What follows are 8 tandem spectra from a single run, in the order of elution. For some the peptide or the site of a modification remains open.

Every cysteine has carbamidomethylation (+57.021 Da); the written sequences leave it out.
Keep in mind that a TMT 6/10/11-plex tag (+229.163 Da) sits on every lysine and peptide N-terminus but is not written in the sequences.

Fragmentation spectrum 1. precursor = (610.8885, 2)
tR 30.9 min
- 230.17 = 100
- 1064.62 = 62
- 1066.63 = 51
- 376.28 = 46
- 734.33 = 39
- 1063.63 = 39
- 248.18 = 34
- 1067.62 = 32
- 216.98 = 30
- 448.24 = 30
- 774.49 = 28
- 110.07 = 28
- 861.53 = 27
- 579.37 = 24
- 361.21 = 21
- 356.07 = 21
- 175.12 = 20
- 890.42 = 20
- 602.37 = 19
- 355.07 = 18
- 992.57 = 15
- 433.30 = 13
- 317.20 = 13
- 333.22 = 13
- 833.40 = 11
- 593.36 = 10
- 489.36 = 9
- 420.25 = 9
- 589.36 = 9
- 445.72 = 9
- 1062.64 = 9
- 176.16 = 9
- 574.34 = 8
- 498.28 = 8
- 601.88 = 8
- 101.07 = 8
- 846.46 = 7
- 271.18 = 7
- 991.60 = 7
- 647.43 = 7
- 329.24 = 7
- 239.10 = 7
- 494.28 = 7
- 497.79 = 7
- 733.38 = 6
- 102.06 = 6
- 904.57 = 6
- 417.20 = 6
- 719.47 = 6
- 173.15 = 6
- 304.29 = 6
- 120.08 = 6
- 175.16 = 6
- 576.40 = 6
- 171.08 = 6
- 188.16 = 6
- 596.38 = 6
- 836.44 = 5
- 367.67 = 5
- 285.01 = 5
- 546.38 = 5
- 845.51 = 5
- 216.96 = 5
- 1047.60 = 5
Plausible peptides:
1) SSGLTLGK - 90%
Calculated mass: 1219.7542 Da | Precursor mass error: +6.8 ppm
Explained peaks:
- 230.17 = 100 (whole tag)
- 1064.62 = 62 (?)
- 1066.63 = 51 (?)
- 376.28 = 46 (y1)
- 734.33 = 39 (?)
- 1063.63 = 39 (?)
- 248.18 = 34 (?)
- 1067.62 = 32 (?)
- 216.98 = 30 (?)
- 448.24 = 30 (?)
- 774.49 = 28 (?)
- 110.07 = 28 (?)
- 861.53 = 27 (?)
- 579.37 = 24 (?)
- 361.21 = 21 (?)
- 356.07 = 21 (?)
- 175.12 = 20 (?)
- 890.42 = 20 (?)
- 602.37 = 19 (parent-NH3(2+))
- 355.07 = 18 (?)
- 992.57 = 15 (?)
- 433.30 = 13 (y2)
- 317.20 = 13 (b1)
- 333.22 = 13 (?)
- 833.40 = 11 (?)
- 593.36 = 10 (?)
- 489.36 = 9 (?)
- 420.25 = 9 (?)
- 589.36 = 9 (?)
- 445.72 = 9 (?)
- 1062.64 = 9 (?)
- 176.16 = 9 (?)
- 574.34 = 8 (b4)
- 498.28 = 8 (?)
- 601.88 = 8 (parent-H2O(2+))
- 101.07 = 8 (?)
- 846.46 = 7 (?)
- 271.18 = 7 (?)
- 991.60 = 7 (?)
- 647.43 = 7 (y4)
- 329.24 = 7 (?)
- 239.10 = 7 (?)
- 494.28 = 7 (?)
- 497.79 = 7 (?)
- 733.38 = 6 (?)
- 102.06 = 6 (?)
- 904.57 = 6 (y7)
- 417.20 = 6 (?)
- 719.47 = 6 (?)
- 173.15 = 6 (?)
- 304.29 = 6 (?)
- 120.08 = 6 (?)
- 175.16 = 6 (?)
- 576.40 = 6 (?)
- 171.08 = 6 (?)
- 188.16 = 6 (?)
- 596.38 = 6 (?)
- 836.44 = 5 (?)
- 367.67 = 5 (?)
- 285.01 = 5 (?)
- 546.38 = 5 (y3)
- 845.51 = 5 (b7)
- 216.96 = 5 (?)
- 1047.60 = 5 (?)

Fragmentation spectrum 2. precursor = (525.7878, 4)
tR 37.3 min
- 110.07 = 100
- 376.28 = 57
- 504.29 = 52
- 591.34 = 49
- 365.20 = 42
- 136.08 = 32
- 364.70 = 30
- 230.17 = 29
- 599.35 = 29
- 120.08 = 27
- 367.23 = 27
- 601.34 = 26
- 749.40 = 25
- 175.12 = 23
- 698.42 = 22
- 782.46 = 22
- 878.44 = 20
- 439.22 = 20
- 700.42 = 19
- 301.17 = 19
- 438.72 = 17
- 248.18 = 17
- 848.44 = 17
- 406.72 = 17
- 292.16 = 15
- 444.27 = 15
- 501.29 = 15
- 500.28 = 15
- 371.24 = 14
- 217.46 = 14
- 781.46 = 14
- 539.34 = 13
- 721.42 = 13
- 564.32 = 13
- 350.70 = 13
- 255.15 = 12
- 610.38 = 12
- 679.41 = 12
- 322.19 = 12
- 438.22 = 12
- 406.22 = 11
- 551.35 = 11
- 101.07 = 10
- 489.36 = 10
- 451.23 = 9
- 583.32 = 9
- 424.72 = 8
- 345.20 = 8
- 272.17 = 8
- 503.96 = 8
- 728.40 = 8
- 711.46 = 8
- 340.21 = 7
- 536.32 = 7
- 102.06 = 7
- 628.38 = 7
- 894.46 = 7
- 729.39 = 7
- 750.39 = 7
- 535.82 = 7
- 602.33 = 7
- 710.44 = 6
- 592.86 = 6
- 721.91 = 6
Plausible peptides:
1) HLAQIMESIPHSPGPTR - 90%
Calculated mass: 2099.1149 Da | Precursor mass error: +3.4 ppm
Explained peaks:
- 110.07 = 100 (imm. H)
- 376.28 = 57 (?)
- 504.29 = 52 (?)
- 591.34 = 49 (?)
- 365.20 = 42 (?)
- 136.08 = 32 (?)
- 364.70 = 30 (?)
- 230.17 = 29 (whole tag)
- 599.35 = 29 (?)
- 120.08 = 27 (?)
- 367.23 = 27 (b1)
- 601.34 = 26 (?)
- 749.40 = 25 (?)
- 175.12 = 23 (y1)
- 698.42 = 22 (?)
- 782.46 = 22 (?)
- 878.44 = 20 (?)
- 439.22 = 20 (?)
- 700.42 = 19 (?)
- 301.17 = 19 (?)
- 438.72 = 17 (?)
- 248.18 = 17 (?)
- 848.44 = 17 (y8)
- 406.72 = 17 (?)
- 292.16 = 15 (?)
- 444.27 = 15 (?)
- 501.29 = 15 (?)
- 500.28 = 15 (?)
- 371.24 = 14 (?)
- 217.46 = 14 (?)
- 781.46 = 14 (?)
- 539.34 = 13 (?)
- 721.42 = 13 (?)
- 564.32 = 13 (?)
- 350.70 = 13 (?)
- 255.15 = 12 (y5-H2O(2+))
- 610.38 = 12 (?)
- 679.41 = 12 (b4)
- 322.19 = 12 (?)
- 438.22 = 12 (?)
- 406.22 = 11 (?)
- 551.35 = 11 (b3)
- 101.07 = 10 (imm. Q)
- 489.36 = 10 (?)
- 451.23 = 9 (?)
- 583.32 = 9 (?)
- 424.72 = 8 (y8(2+))
- 345.20 = 8 (?)
- 272.17 = 8 (?)
- 503.96 = 8 (?)
- 728.40 = 8 (?)
- 711.46 = 8 (?)
- 340.21 = 7 (b4(2+))
- 536.32 = 7 (?)
- 102.06 = 7 (imm. E)
- 628.38 = 7 (?)
- 894.46 = 7 (?)
- 729.39 = 7 (?)
- 750.39 = 7 (?)
- 535.82 = 7 (?)
- 602.33 = 7 (?)
- 710.44 = 6 (?)
- 592.86 = 6 (?)
- 721.91 = 6 (?)
Probable second peptide in the scan: HFSVEGQLEFR (3+, m/z 526.61): y2 322.19, y3 451.23, y4 564.32, y6 749.40, y7 878.44

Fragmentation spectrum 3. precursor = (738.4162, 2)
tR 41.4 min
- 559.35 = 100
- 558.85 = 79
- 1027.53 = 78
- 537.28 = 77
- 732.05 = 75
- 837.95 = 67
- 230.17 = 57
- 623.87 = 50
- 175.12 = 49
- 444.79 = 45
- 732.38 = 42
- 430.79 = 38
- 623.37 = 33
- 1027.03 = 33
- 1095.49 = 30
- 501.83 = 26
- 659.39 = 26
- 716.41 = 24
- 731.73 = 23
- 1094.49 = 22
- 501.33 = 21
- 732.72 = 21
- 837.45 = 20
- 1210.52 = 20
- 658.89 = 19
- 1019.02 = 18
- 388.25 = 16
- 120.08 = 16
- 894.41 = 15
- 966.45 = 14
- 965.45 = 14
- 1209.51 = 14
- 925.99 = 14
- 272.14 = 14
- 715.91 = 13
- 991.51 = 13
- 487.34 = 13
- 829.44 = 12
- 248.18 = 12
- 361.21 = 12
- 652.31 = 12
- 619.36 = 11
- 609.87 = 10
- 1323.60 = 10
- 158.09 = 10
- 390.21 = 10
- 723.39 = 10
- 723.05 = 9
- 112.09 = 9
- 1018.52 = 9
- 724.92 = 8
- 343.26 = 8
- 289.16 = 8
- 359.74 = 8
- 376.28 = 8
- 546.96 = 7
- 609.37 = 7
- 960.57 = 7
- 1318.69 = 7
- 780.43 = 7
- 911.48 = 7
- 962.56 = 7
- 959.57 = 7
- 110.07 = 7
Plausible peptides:
1) LQSLQALSCAR - 60%
2) anything else - 40%
Explained peaks:
- 559.35 = 100 (?)
- 558.85 = 79 (?)
- 1027.53 = 78 (?)
- 537.28 = 77 (?)
- 732.05 = 75 (?)
- 837.95 = 67 (?)
- 230.17 = 57 (whole tag)
- 623.87 = 50 (?)
- 175.12 = 49 (y1)
- 444.79 = 45 (?)
- 732.38 = 42 (?)
- 430.79 = 38 (?)
- 623.37 = 33 (?)
- 1027.03 = 33 (?)
- 1095.49 = 30 (?)
- 501.83 = 26 (?)
- 659.39 = 26 (?)
- 716.41 = 24 (?)
- 731.73 = 23 (?)
- 1094.49 = 22 (?)
- 501.33 = 21 (?)
- 732.72 = 21 (?)
- 837.45 = 20 (?)
- 1210.52 = 20 (?)
- 658.89 = 19 (?)
- 1019.02 = 18 (?)
- 388.25 = 16 (?)
- 120.08 = 16 (?)
- 894.41 = 15 (?)
- 966.45 = 14 (?)
- 965.45 = 14 (?)
- 1209.51 = 14 (?)
- 925.99 = 14 (?)
- 272.14 = 14 (?)
- 715.91 = 13 (?)
- 991.51 = 13 (?)
- 487.34 = 13 (?)
- 829.44 = 12 (?)
- 248.18 = 12 (?)
- 361.21 = 12 (?)
- 652.31 = 12 (?)
- 619.36 = 11 (?)
- 609.87 = 10 (?)
- 1323.60 = 10 (?)
- 158.09 = 10 (y1-NH3)
- 390.21 = 10 (?)
- 723.39 = 10 (?)
- 723.05 = 9 (?)
- 112.09 = 9 (imm. R-NH3)
- 1018.52 = 9 (?)
- 724.92 = 8 (?)
- 343.26 = 8 (b1)
- 289.16 = 8 (?)
- 359.74 = 8 (?)
- 376.28 = 8 (?)
- 546.96 = 7 (?)
- 609.37 = 7 (?)
- 960.57 = 7 (?)
- 1318.69 = 7 (?)
- 780.43 = 7 (?)
- 911.48 = 7 (?)
- 962.56 = 7 (?)
- 959.57 = 7 (?)
- 110.07 = 7 (?)
Probable second peptide in the scan: MKGLIDEANQDFTNR (3+, m/z 737.40): y2 289.16, y3 390.21, y4 537.28, y5 652.31, y7 894.41, y8 965.45, y9 1094.49, y10 1209.51

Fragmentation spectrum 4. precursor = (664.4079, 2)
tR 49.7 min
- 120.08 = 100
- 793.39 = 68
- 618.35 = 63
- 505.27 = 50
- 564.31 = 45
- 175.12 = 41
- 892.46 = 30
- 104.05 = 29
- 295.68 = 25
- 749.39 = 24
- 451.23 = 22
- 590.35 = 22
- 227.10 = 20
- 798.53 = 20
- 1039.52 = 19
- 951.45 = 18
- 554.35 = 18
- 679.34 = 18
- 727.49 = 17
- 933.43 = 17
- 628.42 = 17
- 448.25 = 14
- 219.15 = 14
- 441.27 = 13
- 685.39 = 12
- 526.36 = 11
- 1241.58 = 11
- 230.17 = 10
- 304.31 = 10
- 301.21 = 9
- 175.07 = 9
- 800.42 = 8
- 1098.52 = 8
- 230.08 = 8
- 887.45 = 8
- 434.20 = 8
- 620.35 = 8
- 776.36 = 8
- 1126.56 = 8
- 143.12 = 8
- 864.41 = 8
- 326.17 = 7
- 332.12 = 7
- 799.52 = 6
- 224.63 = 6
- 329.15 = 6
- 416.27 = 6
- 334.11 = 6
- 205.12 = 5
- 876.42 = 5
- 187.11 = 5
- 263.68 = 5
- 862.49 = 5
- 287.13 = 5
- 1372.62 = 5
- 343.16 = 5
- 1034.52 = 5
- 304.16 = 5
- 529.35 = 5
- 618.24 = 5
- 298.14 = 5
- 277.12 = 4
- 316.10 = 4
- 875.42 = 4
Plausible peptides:
1) SVLVVAPEVSV - 90%
Calculated mass: 1326.7962 Da | Precursor mass error: +3.8 ppm
Explained peaks:
- 120.08 = 100 (?)
- 793.39 = 68 (?)
- 618.35 = 63 (?)
- 505.27 = 50 (?)
- 564.31 = 45 (?)
- 175.12 = 41 (?)
- 892.46 = 30 (?)
- 104.05 = 29 (?)
- 295.68 = 25 (?)
- 749.39 = 24 (?)
- 451.23 = 22 (?)
- 590.35 = 22 (?)
- 227.10 = 20 (?)
- 798.53 = 20 (b6)
- 1039.52 = 19 (?)
- 951.45 = 18 (?)
- 554.35 = 18 (?)
- 679.34 = 18 (?)
- 727.49 = 17 (b5)
- 933.43 = 17 (?)
- 628.42 = 17 (b4)
- 448.25 = 14 (?)
- 219.15 = 14 (?)
- 441.27 = 13 (?)
- 685.39 = 12 (?)
- 526.36 = 11 (?)
- 1241.58 = 11 (?)
- 230.17 = 10 (whole tag)
- 304.31 = 10 (?)
- 301.21 = 9 (?)
- 175.07 = 9 (?)
- 800.42 = 8 (?)
- 1098.52 = 8 (?)
- 230.08 = 8 (?)
- 887.45 = 8 (?)
- 434.20 = 8 (?)
- 620.35 = 8 (?)
- 776.36 = 8 (?)
- 1126.56 = 8 (?)
- 143.12 = 8 (?)
- 864.41 = 8 (?)
- 326.17 = 7 (?)
- 332.12 = 7 (?)
- 799.52 = 6 (?)
- 224.63 = 6 (?)
- 329.15 = 6 (?)
- 416.27 = 6 (b2)
- 334.11 = 6 (?)
- 205.12 = 5 (y2)
- 876.42 = 5 (?)
- 187.11 = 5 (y2-H2O)
- 263.68 = 5 (?)
- 862.49 = 5 (?)
- 287.13 = 5 (?)
- 1372.62 = 5 (?)
- 343.16 = 5 (?)
- 1034.52 = 5 (?)
- 304.16 = 5 (?)
- 529.35 = 5 (b3)
- 618.24 = 5 (?)
- 298.14 = 5 (?)
- 277.12 = 4 (?)
- 316.10 = 4 (?)
- 875.42 = 4 (?)

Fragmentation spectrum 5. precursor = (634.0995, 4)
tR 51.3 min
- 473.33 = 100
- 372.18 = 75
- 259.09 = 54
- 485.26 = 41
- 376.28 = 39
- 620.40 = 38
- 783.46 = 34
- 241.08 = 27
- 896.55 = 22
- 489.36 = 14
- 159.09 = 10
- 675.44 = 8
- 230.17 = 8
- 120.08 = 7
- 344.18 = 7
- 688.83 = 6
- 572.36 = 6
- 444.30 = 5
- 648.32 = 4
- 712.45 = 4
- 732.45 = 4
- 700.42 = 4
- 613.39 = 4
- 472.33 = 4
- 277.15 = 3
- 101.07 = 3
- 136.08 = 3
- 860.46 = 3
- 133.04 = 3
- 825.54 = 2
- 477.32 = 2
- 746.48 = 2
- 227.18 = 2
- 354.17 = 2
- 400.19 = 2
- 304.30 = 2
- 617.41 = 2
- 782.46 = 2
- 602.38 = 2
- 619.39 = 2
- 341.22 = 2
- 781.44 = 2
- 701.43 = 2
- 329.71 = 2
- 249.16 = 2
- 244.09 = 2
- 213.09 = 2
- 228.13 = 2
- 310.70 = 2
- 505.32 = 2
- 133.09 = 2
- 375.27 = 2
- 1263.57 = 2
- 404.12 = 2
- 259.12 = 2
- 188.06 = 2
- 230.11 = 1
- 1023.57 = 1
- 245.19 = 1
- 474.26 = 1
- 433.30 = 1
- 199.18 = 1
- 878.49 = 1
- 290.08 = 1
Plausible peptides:
1) TIQQCCENILLNAAWLK - 99%
Calculated mass: 2532.3598 Da | Precursor mass error: +3.6 ppm
Explained peaks:
- 473.33 = 100 (?)
- 372.18 = 75 (?)
- 259.09 = 54 (?)
- 485.26 = 41 (?)
- 376.28 = 39 (y1)
- 620.40 = 38 (?)
- 783.46 = 34 (?)
- 241.08 = 27 (?)
- 896.55 = 22 (?)
- 489.36 = 14 (y2)
- 159.09 = 10 (imm. W)
- 675.44 = 8 (y3)
- 230.17 = 8 (whole tag)
- 120.08 = 7 (?)
- 344.18 = 7 (?)
- 688.83 = 6 (?)
- 572.36 = 6 (b3)
- 444.30 = 5 (b2)
- 648.32 = 4 (?)
- 712.45 = 4 (?)
- 732.45 = 4 (?)
- 700.42 = 4 (b4)
- 613.39 = 4 (?)
- 472.33 = 4 (y2-NH3)
- 277.15 = 3 (?)
- 101.07 = 3 (imm. Q)
- 136.08 = 3 (?)
- 860.46 = 3 (b5)
- 133.04 = 3 (imm. C(cam))
- 825.54 = 2 (?)
- 477.32 = 2 (?)
- 746.48 = 2 (y4)
- 227.18 = 2 (?)
- 354.17 = 2 (?)
- 400.19 = 2 (?)
- 304.30 = 2 (?)
- 617.41 = 2 (?)
- 782.46 = 2 (?)
- 602.38 = 2 (?)
- 619.39 = 2 (?)
- 341.22 = 2 (?)
- 781.44 = 2 (?)
- 701.43 = 2 (?)
- 329.71 = 2 (y3-NH3(2+))
- 249.16 = 2 (?)
- 244.09 = 2 (?)
- 213.09 = 2 (?)
- 228.13 = 2 (?)
- 310.70 = 2 (?)
- 505.32 = 2 (?)
- 133.09 = 2 (?)
- 375.27 = 2 (?)
- 1263.57 = 2 (b8)
- 404.12 = 2 (?)
- 259.12 = 2 (?)
- 188.06 = 2 (?)
- 230.11 = 1 (?)
- 1023.57 = 1 (?)
- 245.19 = 1 (y2(2+))
- 474.26 = 1 (?)
- 433.30 = 1 (?)
- 199.18 = 1 (?)
- 878.49 = 1 (?)
- 290.08 = 1 (?)

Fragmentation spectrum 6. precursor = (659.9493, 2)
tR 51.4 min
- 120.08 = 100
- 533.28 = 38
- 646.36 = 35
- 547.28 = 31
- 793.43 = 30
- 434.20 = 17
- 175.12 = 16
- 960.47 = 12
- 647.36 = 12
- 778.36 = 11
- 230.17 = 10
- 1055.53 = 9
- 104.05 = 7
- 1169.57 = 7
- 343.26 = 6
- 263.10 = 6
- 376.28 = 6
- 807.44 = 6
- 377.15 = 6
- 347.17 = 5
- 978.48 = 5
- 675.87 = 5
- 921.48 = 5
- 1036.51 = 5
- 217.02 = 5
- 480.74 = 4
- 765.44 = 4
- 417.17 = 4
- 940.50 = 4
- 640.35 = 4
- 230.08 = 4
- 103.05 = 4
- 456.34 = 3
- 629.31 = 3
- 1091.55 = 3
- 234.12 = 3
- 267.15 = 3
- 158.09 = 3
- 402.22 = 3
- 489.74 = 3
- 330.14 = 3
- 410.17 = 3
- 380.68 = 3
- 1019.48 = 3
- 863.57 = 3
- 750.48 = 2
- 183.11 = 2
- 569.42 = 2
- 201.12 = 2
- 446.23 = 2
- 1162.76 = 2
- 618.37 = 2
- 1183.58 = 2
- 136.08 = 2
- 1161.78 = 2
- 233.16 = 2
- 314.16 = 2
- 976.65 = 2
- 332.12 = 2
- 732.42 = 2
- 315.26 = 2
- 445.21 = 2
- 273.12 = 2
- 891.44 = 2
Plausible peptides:
1) LILFLNK - 45%
2) IILFLNK - 45%
Explained peaks, taking the likeliest candidate:
- 120.08 = 100 (imm. F)
- 533.28 = 38 (?)
- 646.36 = 35 (?)
- 547.28 = 31 (?)
- 793.43 = 30 (?)
- 434.20 = 17 (?)
- 175.12 = 16 (?)
- 960.47 = 12 (?)
- 647.36 = 12 (?)
- 778.36 = 11 (?)
- 230.17 = 10 (whole tag)
- 1055.53 = 9 (?)
- 104.05 = 7 (?)
- 1169.57 = 7 (?)
- 343.26 = 6 (b1)
- 263.10 = 6 (?)
- 376.28 = 6 (y1)
- 807.44 = 6 (?)
- 377.15 = 6 (?)
- 347.17 = 5 (?)
- 978.48 = 5 (?)
- 675.87 = 5 (?)
- 921.48 = 5 (?)
- 1036.51 = 5 (?)
- 217.02 = 5 (?)
- 480.74 = 4 (?)
- 765.44 = 4 (?)
- 417.17 = 4 (?)
- 940.50 = 4 (?)
- 640.35 = 4 (?)
- 230.08 = 4 (?)
- 103.05 = 4 (?)
- 456.34 = 3 (b2)
- 629.31 = 3 (?)
- 1091.55 = 3 (?)
- 234.12 = 3 (?)
- 267.15 = 3 (?)
- 158.09 = 3 (?)
- 402.22 = 3 (?)
- 489.74 = 3 (?)
- 330.14 = 3 (?)
- 410.17 = 3 (?)
- 380.68 = 3 (?)
- 1019.48 = 3 (?)
- 863.57 = 3 (y5)
- 750.48 = 2 (y4)
- 183.11 = 2 (?)
- 569.42 = 2 (b3)
- 201.12 = 2 (?)
- 446.23 = 2 (?)
- 1162.76 = 2 (?)
- 618.37 = 2 (?)
- 1183.58 = 2 (?)
- 136.08 = 2 (?)
- 1161.78 = 2 (?)
- 233.16 = 2 (?)
- 314.16 = 2 (?)
- 976.65 = 2 (y6)
- 332.12 = 2 (?)
- 732.42 = 2 (?)
- 315.26 = 2 (a1)
- 445.21 = 2 (?)
- 273.12 = 2 (?)
- 891.44 = 2 (?)

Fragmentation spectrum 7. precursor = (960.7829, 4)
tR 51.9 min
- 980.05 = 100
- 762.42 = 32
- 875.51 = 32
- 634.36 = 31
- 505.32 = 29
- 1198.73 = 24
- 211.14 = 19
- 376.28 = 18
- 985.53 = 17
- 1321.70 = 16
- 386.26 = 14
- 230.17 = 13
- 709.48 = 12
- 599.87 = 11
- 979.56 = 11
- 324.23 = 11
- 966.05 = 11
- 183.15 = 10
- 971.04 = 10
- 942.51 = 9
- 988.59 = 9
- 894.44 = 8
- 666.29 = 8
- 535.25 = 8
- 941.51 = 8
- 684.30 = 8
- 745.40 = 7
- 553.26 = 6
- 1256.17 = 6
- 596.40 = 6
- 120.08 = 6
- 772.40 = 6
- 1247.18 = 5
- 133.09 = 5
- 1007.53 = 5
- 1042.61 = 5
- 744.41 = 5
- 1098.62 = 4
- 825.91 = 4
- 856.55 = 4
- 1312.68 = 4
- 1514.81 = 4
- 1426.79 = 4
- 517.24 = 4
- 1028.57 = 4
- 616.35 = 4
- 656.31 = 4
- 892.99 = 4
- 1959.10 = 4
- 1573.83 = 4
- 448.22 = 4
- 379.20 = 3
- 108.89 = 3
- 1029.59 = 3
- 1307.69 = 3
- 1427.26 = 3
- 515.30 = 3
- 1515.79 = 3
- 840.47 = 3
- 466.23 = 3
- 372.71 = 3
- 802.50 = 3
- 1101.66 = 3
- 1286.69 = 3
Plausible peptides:
1) GVPIIFADELDDSKPPPSSSMPLILQEEK - 99%
Calculated mass: 3839.0887 Da | Precursor mass error: +3.6 ppm
Explained peaks:
- 980.05 = 100 (b14(2+))
- 762.42 = 32 (y4)
- 875.51 = 32 (y5)
- 634.36 = 31 (y3)
- 505.32 = 29 (y2)
- 1198.73 = 24 (y8)
- 211.14 = 19 (PI internal)
- 376.28 = 18 (y1)
- 985.53 = 17 (?)
- 1321.70 = 16 (b21(2+))
- 386.26 = 14 (b2)
- 230.17 = 13 (whole tag)
- 709.48 = 12 (b5)
- 599.87 = 11 (y8(2+))
- 979.56 = 11 (?)
- 324.23 = 11 (PII internal)
- 966.05 = 11 (?)
- 183.15 = 10 (PI-CO internal)
- 971.04 = 10 (b14-H2O(2+))
- 942.51 = 9 (?)
- 988.59 = 9 (y6)
- 894.44 = 8 (?)
- 666.29 = 8 (?)
- 535.25 = 8 (?)
- 941.51 = 8 (y15(2+))
- 684.30 = 8 (?)
- 745.40 = 7 (y4-NH3)
- 553.26 = 6 (PPPSSS internal)
- 1256.17 = 6 (b20(2+))
- 596.40 = 6 (b4)
- 120.08 = 6 (imm. F)
- 772.40 = 6 (?)
- 1247.18 = 5 (b20-H2O(2+))
- 133.09 = 5 (?)
- 1007.53 = 5 (?)
- 1042.61 = 5 (b8)
- 744.41 = 5 (y4-H2O)
- 1098.62 = 4 (?)
- 825.91 = 4 (?)
- 856.55 = 4 (b6)
- 1312.68 = 4 (b21-H2O(2+))
- 1514.81 = 4 (b12)
- 1426.79 = 4 (?)
- 517.24 = 4 (?)
- 1028.57 = 4 (b15(2+))
- 616.35 = 4 (y3-H2O)
- 656.31 = 4 (?)
- 892.99 = 4 (y14(2+))
- 1959.10 = 4 (b14)
- 1573.83 = 4 (y12-NH3)
- 448.22 = 4 (?)
- 379.20 = 3 (PPPS internal)
- 108.89 = 3 (?)
- 1029.59 = 3 (?)
- 1307.69 = 3 (?)
- 1427.26 = 3 (?)
- 515.30 = 3 (?)
- 1515.79 = 3 (?)
- 840.47 = 3 (?)
- 466.23 = 3 (PPPSS internal)
- 372.71 = 3 (y4-H2O(2+))
- 802.50 = 3 (?)
- 1101.66 = 3 (?)
- 1286.69 = 3 (?)

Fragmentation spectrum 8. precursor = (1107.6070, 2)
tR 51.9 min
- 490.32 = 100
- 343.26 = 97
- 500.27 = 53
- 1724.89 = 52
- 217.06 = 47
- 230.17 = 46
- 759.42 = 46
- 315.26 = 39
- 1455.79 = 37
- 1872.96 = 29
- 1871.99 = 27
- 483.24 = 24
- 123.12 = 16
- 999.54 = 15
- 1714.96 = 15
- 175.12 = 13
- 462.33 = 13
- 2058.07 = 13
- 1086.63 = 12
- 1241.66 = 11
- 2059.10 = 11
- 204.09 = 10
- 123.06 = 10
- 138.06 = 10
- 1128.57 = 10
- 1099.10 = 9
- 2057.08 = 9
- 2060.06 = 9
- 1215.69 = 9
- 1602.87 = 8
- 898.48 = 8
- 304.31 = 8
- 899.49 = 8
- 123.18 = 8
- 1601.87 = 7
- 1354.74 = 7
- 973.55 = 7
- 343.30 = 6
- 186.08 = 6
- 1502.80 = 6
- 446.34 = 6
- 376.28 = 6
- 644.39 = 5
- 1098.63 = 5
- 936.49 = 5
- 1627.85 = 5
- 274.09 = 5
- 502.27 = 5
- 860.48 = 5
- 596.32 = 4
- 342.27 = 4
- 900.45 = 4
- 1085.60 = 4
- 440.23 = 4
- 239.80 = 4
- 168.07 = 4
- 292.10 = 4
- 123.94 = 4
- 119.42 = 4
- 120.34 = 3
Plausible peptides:
1) IFPGDTILETGEVIPPMR - 99%
Calculated mass: 2213.1969 Da | Precursor mass error: +1.2 ppm
Explained peaks:
- 490.32 = 100 (b2)
- 343.26 = 97 (b1)
- 500.27 = 53 (y4)
- 1724.89 = 52 (y16)
- 217.06 = 47 (?)
- 230.17 = 46 (whole tag)
- 759.42 = 46 (b5)
- 315.26 = 39 (a1)
- 1455.79 = 37 (y13)
- 1872.96 = 29 (?)
- 1871.99 = 27 (y17)
- 483.24 = 24 (y4-NH3)
- 123.12 = 16 (?)
- 999.54 = 15 (y9)
- 1714.96 = 15 (b14)
- 175.12 = 13 (y1)
- 462.33 = 13 (a2)
- 2058.07 = 13 (?)
- 1086.63 = 12 (b8)
- 1241.66 = 11 (y11)
- 2059.10 = 11 (?)
- 204.09 = 10 (?)
- 123.06 = 10 (?)
- 138.06 = 10 (?)
- 1128.57 = 10 (y10)
- 1099.10 = 9 (parent-NH3(2+))
- 2057.08 = 9 (?)
- 2060.06 = 9 (?)
- 1215.69 = 9 (b9)
- 1602.87 = 8 (b13 isotope)
- 898.48 = 8 (y8)
- 304.31 = 8 (?)
- 899.49 = 8 (?)
- 123.18 = 8 (?)
- 1601.87 = 7 (b13)
- 1354.74 = 7 (y12)
- 973.55 = 7 (b7)
- 343.30 = 6 (?)
- 186.08 = 6 (?)
- 1502.80 = 6 (b12)
- 446.34 = 6 (?)
- 376.28 = 6 (?)
- 644.39 = 5 (b4)
- 1098.63 = 5 (?)
- 936.49 = 5 (y17(2+))
- 1627.85 = 5 (y15)
- 274.09 = 5 (?)
- 502.27 = 5 (?)
- 860.48 = 5 (b6)
- 596.32 = 4 (y5-NH3)
- 342.27 = 4 (?)
- 900.45 = 4 (?)
- 1085.60 = 4 (?)
- 440.23 = 4 (?)
- 239.80 = 4 (?)
- 168.07 = 4 (?)
- 292.10 = 4 (?)
- 123.94 = 4 (?)
- 119.42 = 4 (?)
- 120.34 = 3 (?)

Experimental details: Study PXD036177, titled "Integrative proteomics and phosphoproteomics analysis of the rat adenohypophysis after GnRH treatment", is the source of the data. The sample under study is from Rattus norvegicus. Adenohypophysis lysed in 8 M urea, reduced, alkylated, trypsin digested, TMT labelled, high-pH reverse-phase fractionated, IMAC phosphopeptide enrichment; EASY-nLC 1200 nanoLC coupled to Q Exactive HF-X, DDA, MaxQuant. Conditions of this sample: material: adenohypophysis; multiplexed conditions: negative control and GnRH (gonadorelin) treated. Protease for the digest: trypsin. Fragmented using HCD.